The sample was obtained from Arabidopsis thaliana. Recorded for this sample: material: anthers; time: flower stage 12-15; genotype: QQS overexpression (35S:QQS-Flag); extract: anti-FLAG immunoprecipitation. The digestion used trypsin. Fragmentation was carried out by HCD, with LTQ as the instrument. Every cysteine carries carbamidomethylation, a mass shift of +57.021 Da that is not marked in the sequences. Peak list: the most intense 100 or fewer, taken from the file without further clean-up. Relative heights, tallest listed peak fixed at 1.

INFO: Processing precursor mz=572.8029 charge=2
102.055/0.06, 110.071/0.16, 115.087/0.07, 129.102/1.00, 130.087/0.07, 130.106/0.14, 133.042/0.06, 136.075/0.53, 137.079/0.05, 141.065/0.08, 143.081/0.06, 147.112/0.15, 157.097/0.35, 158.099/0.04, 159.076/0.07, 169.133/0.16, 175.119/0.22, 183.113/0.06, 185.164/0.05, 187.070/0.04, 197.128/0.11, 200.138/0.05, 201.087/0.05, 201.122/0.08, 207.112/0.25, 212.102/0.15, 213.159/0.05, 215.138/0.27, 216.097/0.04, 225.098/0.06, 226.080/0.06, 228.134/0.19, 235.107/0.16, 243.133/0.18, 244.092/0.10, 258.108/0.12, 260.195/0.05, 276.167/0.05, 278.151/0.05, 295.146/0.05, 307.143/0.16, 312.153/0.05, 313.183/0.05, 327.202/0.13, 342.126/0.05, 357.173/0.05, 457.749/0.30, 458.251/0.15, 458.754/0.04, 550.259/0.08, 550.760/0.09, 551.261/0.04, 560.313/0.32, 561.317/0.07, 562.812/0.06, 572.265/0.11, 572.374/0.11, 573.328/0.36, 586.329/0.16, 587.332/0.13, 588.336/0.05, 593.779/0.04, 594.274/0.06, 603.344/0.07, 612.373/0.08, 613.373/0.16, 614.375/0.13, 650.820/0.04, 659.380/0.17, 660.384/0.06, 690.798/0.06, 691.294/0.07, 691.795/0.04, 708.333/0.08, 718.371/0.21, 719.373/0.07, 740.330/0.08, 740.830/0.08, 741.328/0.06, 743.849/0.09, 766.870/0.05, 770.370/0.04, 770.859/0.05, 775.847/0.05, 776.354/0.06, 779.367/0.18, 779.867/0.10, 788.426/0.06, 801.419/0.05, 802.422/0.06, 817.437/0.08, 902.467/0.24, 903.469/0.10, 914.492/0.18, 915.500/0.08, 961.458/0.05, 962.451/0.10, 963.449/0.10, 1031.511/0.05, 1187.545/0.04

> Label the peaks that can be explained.
Imm-E (102.055), y1 (175.119), a2 (215.138), b2 (243.133), y2 (276.167), b3 (357.173), y5 (560.313), y5 13C (561.317), y6 (659.380), y6 13C (660.384), y7 (788.426), y8 (902.467), y8 13C (903.469), y9 (1031.511)

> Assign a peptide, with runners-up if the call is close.
LENEVGNITR (prob. 99%)